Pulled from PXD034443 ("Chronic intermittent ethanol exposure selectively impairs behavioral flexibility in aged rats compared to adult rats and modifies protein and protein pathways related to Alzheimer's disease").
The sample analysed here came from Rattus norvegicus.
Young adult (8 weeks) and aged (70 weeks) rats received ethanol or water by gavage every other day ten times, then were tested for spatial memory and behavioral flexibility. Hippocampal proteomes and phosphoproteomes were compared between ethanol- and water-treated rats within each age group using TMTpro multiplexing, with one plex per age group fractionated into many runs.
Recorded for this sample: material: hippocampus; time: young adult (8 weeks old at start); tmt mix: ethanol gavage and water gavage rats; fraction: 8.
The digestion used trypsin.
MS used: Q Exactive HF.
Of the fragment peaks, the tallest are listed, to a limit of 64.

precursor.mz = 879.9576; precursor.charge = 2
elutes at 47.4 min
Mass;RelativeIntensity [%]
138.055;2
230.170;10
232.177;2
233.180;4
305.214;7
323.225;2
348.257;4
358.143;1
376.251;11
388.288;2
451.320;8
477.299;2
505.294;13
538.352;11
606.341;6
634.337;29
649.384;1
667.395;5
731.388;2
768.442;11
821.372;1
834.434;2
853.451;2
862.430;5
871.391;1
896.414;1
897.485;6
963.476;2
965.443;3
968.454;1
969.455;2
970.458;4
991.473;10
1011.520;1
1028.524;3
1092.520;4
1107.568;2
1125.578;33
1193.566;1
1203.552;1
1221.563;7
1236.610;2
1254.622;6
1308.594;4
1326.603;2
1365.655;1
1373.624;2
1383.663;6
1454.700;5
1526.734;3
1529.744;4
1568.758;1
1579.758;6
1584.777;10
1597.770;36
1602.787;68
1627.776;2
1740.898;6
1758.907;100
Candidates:
1) [TMTpro]-AEEPMETESK[TMTpro]: secure
Calculated mass: 1757.9003 Da
Mass error: +0.2 ppm
Bond coverage: 9 of 9
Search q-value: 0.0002
From protein: Chromodomain-helicase-DNA-binding protein 4 (Chd4, E9PU01)
Species: Rattus norvegicus
Residues whose order the peaks leave open: none
Fragment assignments:
m/z 451.320: y1 +K[TMTpro]
m/z 538.352: y2 +S
m/z 667.395: y3 +E
m/z 768.442: y4 +T
m/z 897.485: y5 +E
m/z 1028.524: y6 +M
m/z 1125.578: y7 +P
m/z 1254.622: y8 +E
m/z 1383.663: y9 +E
m/z 376.251: b1 +[TMTpro]-A
m/z 505.294: b2 +E
m/z 634.337: b3 +E
m/z 731.388: b4 +P
m/z 862.430: b5 +M
m/z 991.473: b6 +E
m/z 1092.520: b7 +T
m/z 1221.563: b8 +E
m/z 1308.594: b9 +S
m/z 649.384: y3-H2O
m/z 1107.568: y7-H2O
m/z 1236.610: y8-H2O
m/z 1365.655: y9-H2O
m/z 1203.552: b8-H2O
m/z 348.257: a1
m/z 477.299: a2
m/z 606.341: a3
m/z 834.434: a5
m/z 963.476: a6
m/z 1193.566: a8
m/z 1758.907: p
m/z 358.143: internal EPM
m/z 305.214: whole tag